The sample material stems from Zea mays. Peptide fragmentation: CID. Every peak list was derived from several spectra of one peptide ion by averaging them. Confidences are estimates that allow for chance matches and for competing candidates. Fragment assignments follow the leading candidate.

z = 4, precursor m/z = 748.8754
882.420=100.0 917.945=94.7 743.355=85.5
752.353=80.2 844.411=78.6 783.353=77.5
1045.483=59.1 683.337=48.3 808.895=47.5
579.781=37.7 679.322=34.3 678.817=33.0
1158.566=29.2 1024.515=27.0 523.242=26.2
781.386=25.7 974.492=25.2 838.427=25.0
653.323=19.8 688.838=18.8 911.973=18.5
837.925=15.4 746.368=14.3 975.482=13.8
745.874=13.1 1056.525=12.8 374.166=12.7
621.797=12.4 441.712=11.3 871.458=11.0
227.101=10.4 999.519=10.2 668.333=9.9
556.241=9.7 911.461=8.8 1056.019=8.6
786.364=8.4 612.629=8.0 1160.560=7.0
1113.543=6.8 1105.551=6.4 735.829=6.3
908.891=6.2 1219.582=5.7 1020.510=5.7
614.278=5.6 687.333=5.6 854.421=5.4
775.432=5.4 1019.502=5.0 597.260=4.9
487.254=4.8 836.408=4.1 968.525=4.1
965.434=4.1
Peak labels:
| m/z | ion |
|---|---|
| 743.355 | y7 |
| 871.458 | y8 +K |
| 999.519 | y9 +Q |
| 1113.543 | y10 +N |
| 621.797 | y11++ +E |
| 678.817 | y12++ +N |
| 752.353 | y13++ +F |
| 808.895 | y14++ +L |
| 844.411 | y15++ +A |
| 917.945 | y16++ +F |
| 974.492 | y17++ +L |
| 1056.019 | y18++ +Y |
| 1105.551 | y19++ +V |
| 1219.582 | y21++ +ID |
| 668.333 | b6 |
| 783.353 | b7 +D |
| 882.420 | b8 +V |
| 441.712 | b8++ |
| 1045.483 | b9 +Y |
| 523.242 | b9++ |
| 1158.566 | b10 +L |
| 579.781 | b10++ |
| 653.323 | b11++ +F |
| 688.838 | b12++ +A |
| 374.166 | y3-NH3 |
| 854.421 | y8-NH3 |
| 679.322 | y12++ isotope |
| 1056.525 | y18++ isotope |
Peptide call: RPDADIDVYLFALFNENQKPGPTSER, 0.99
Modifications: none
Monoisotopic mass: 2991.4726 Da